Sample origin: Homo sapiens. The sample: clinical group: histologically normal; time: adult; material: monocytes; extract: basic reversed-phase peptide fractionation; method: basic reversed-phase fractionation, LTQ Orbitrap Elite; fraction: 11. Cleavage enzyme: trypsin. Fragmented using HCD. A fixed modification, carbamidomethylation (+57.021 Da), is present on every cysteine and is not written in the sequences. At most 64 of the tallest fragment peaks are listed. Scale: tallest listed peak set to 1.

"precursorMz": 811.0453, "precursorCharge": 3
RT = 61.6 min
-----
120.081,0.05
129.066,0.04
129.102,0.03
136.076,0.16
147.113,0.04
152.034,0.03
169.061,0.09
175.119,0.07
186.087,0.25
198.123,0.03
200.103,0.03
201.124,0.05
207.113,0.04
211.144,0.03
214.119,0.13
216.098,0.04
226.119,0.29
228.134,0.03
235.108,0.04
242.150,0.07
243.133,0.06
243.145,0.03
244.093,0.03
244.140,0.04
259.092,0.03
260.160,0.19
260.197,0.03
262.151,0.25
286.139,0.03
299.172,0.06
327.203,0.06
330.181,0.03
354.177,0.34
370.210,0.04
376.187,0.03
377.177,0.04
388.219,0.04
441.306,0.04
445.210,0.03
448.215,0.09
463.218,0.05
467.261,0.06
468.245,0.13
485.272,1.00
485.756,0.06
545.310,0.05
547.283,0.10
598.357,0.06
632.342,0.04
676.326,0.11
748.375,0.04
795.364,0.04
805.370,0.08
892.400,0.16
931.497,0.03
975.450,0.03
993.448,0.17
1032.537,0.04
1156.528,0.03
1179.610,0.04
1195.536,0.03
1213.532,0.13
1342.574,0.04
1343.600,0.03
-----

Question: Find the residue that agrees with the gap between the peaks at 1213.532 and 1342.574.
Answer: The peaks are 129.042 apart, matching glutamate (E) with residue mass 129.043.

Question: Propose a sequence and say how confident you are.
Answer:
1. GQLSFLDLNTEGYTSEEVADSR | confident

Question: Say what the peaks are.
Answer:
  120.081 imm. F
  136.076 imm. Y
  169.061 b2-NH3
  175.119 y1
  186.087 b2
  216.098 y4-NH3++
  244.140 y2-H2O
  262.151 y2
  286.139 int. VAD
  299.172 b3
  376.187 int. FLD
  377.177 y3
  448.215 y4
  463.218 int. SFLD
  547.283 y5
  676.326 y6
  805.370 y7
  892.400 y8
  993.448 y9
  1213.532 y11
  1342.574 y12